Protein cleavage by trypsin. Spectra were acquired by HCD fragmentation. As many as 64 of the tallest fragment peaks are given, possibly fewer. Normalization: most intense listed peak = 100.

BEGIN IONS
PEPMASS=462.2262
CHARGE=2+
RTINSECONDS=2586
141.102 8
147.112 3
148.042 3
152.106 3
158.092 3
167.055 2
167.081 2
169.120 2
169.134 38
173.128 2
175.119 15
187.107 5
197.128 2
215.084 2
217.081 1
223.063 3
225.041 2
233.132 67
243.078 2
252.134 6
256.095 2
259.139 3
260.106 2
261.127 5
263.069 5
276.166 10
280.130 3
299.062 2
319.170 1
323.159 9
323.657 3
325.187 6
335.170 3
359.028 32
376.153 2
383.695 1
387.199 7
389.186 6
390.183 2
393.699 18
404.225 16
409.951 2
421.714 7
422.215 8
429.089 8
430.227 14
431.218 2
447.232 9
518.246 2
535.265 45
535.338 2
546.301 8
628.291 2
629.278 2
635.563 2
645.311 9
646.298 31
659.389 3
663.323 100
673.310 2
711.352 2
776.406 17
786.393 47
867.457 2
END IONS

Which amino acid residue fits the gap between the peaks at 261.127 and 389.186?
Observed difference: 128.059. Matching residue: glutamine (Q). Residue mass: 128.059.

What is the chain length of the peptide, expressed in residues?
A total of 7 residues.

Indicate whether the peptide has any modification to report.
Yes, oxidation on M1.

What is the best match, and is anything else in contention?
M[Oxidation]IQMQTR 99%

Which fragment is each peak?
158.092  y1-NH3
175.119  y1
197.128  b2-CH4SO
233.132  a2
259.139  y2-NH3
260.106  internal QM
261.127  b2
276.166  y2
323.159  y5-H2O++
323.657  y5-NH3++
325.187  b3-CH4SO
387.199  y3-NH3
389.186  b3
404.225  y3
430.227  precursor-CH4SO++
535.265  y4
645.311  y5-H2O
646.298  y5-NH3
663.323  y5
776.406  y6